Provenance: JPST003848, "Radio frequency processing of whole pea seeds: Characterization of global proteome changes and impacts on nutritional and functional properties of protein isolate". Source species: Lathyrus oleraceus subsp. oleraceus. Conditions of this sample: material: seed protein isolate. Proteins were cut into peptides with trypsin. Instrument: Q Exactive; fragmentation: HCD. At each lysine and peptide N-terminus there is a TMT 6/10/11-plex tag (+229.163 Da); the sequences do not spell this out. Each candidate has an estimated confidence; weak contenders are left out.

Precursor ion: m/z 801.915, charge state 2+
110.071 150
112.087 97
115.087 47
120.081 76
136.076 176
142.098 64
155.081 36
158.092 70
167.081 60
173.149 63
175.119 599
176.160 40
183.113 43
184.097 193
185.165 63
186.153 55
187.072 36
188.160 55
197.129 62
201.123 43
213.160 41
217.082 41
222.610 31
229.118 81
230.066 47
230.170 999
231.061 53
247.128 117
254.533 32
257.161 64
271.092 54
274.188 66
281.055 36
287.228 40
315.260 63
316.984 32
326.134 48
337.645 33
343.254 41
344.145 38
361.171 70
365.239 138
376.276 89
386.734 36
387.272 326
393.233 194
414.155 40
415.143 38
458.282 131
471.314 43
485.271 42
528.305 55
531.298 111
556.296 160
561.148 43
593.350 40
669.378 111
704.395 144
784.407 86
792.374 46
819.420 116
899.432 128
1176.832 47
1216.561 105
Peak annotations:
| m/z | ion |
|---|---|
| 112.09 | imm(R-17) |
| 136.08 | imm(Y) |
| 158.09 | y1-17 |
| 175.12 | y1 |
| 185.17 | internal-IV-28 |
| 201.12 | internal-LD-28 |
| 213.16 | internal-IV |
| 217.08 | internal-DT |
| 229.12 | internal-LD |
| 230.17 | cleaved tag |
| 231.06 | internal-DD |
| 257.16 | y2-17 |
| 274.19 | y2 |
| 344.15 | internal-LDD |
| 365.24 | a1 |
| 387.27 | y3 |
| 393.23 | b1 |
| 485.27 | y4-17 |
| 528.31 | a2 |
| 556.30 | b2 |
| 669.38 | b3 |
| 704.40 | y6 |
| 784.41 | b4 |
| 819.42 | y7 |
| 899.43 | b5 |
| 1216.56 | b8 |
Proposed peptides:
1. YYLDDTTDIVR	99%
Chemical formula: C69[13C]4H112N15[15N]O24
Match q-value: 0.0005
Protein: alpha,alpha-trehalose-phosphate synthase (UDP-forming) (KIW84_070252, A0A9D4VFK7)
Position in protein: 831-841
Taxon: Pisum sativum
Precursor neutral mass: 1601.815 Da
Residues the ladder does not order: T6-D8